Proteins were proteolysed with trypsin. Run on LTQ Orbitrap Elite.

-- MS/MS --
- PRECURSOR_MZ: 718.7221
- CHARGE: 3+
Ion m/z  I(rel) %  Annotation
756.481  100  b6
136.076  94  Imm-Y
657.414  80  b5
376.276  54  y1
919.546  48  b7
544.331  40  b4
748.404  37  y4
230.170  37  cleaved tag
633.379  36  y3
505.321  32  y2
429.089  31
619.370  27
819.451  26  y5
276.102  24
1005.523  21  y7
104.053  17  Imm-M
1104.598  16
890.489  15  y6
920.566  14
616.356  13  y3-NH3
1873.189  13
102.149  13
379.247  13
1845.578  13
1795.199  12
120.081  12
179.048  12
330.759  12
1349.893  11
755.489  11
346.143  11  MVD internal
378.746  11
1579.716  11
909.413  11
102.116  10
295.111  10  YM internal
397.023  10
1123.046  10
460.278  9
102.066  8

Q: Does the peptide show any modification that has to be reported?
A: Yes, it has a TMT 6/10/11-plex tag on the N-terminus and a TMT 6/10/11-plex tag on K16.

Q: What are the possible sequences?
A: {"[TMT6plex]-GVSAIVYMVDAADQEK[TMT6plex]": "99%"}

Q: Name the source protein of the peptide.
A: Similar to ADP-ribosylation factor-like 10B (Predicted) (Arl8a, A6ICE2), residues 88 to 103.

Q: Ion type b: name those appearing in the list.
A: b4, b5, b6 and b7.

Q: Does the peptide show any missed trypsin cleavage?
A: No site was missed.